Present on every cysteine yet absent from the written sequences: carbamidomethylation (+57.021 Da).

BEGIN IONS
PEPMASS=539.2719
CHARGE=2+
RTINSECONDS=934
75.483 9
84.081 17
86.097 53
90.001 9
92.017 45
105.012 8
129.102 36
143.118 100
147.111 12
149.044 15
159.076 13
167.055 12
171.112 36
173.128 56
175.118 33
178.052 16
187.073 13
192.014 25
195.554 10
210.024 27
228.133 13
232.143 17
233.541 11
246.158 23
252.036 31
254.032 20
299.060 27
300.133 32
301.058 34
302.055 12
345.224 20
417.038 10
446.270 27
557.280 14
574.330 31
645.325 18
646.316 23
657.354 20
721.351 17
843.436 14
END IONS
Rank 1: GLGEM[Oxidation]QTVAR
Estimated confidence: very high, 99%
Mods: oxidation on M5 | Calculated mass: 1076.5284 Da | Bonds covered: 7 of 9 | Source protein: Competence-induced protein Ccs50 (ccs50, A0A0H2URR5) | Residues: 151-160 | Observed mass: 1076.529 Da
Explained peaks: a2 = 143.12, Imm-L/I = 86.10, b2 = 171.11, y1 = 175.12, y5 = 574.33, y4 = 446.27, y2 = 246.16, y3 = 345.22, b3 = 228.13

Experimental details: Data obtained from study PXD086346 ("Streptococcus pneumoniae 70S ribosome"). Material from Streptococcus pneumoniae TIGR4 was analysed. Digestion enzyme: trypsin. The instrument in this experiment was Q Exactive HF.